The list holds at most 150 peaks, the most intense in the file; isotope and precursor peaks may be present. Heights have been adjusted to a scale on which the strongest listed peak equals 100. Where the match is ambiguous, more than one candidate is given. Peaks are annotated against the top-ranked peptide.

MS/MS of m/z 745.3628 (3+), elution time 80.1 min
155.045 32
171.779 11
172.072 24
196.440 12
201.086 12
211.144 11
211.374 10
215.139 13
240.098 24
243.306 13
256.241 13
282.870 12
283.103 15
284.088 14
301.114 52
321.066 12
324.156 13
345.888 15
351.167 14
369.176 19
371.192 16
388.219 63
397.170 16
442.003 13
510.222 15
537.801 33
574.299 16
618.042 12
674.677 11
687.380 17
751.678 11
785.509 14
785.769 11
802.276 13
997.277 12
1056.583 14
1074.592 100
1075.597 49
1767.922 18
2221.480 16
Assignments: y4 = 388.22; y10 = 1074.59; y10++ = 537.80; b2 +GN = 172.07; b3 +E = 301.11; y4-NH3 = 371.19; y10-H2O = 1056.58; b2-NH3 = 155.05; b3-H2O = 283.10; b3-NH3 = 284.09; b4-NH3 = 397.17; int. LP = 211.14; int. PPE = 324.16; int. PPEHI = 574.30; int. PPEHIL = 687.38; y10 M+1 = 1075.60
Peptide: GNELEQIDC[Carbamidomethyl]TPPEHILPGSK
Est. probability: 60%
Observed mass: 2233.067 Da

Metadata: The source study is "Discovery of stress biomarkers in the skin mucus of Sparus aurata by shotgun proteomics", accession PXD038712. Sample source (organism): Sparus aurata. The sample: material: skin mucus; treatment: hypoxia. Enzymatic digestion was performed using trypsin. Tandem mass spectra were obtained on Q Exactive.